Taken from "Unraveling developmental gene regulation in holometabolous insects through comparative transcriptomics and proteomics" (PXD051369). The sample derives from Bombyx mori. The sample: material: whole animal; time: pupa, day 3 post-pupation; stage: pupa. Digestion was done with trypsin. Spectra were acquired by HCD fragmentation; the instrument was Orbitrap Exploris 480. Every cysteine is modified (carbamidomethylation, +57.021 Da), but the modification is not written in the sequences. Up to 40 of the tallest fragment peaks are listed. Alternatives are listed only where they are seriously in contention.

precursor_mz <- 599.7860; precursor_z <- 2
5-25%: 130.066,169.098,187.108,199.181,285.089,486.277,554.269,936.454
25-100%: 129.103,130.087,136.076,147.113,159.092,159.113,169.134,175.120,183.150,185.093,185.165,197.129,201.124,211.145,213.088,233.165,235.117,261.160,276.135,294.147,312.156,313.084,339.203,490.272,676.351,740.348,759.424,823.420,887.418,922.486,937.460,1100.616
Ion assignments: 147.113 (y1+ +K); 294.147 (y2+ +M[Oxidation]); 554.269 (y4+ +M[Oxidation]I); 740.348 (y5+ +W); 887.418 (y6+ +F); 213.088 (b2+ +DP); 312.156 (b3+ +V); 129.103 (y1-H2O+); 130.087 (y1-NH3+); 490.272 (y4-CH4SO+); 676.351 (y5-CH4SO+); 823.420 (y6-CH4SO+); 922.486 (y7-CH4SO+); 185.093 (a2+); 159.092 (immonium W)
Rank 1: DPVFWM[Oxidation]IM[Oxidation]K
Confidence in the match: 99%
Modifications: oxidation on M6 and oxidation on M8; Formula: C56H83N11O14S2; Explained intensity: 47%; Cleavages seen: 6 of 8; Residues the ladder does not order: D1-P2, M6-I7